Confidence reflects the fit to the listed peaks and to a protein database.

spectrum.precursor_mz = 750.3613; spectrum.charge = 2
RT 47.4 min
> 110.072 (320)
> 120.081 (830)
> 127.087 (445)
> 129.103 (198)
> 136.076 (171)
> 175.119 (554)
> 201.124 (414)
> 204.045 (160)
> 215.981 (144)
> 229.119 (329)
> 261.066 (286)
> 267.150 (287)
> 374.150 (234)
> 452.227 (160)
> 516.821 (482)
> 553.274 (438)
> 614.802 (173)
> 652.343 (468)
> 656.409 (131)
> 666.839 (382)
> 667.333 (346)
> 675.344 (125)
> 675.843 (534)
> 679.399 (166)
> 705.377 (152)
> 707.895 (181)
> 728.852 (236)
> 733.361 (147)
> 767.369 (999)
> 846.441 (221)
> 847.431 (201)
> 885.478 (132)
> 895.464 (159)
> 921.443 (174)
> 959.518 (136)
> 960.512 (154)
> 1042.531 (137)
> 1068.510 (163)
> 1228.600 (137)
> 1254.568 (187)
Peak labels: -
Assignment: unidentified
Observed mass: 1498.708 Da

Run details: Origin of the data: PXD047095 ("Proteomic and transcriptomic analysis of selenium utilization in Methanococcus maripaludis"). Sample species: Methanococcus maripaludis. Experimental condition: strain: JJ (DSM 2067); genome: CP026606; material: cells; medium: McSe medium. Enzyme: trypsin. The mass spectrometer used was Q Exactive, with HCD as the fragmentation method.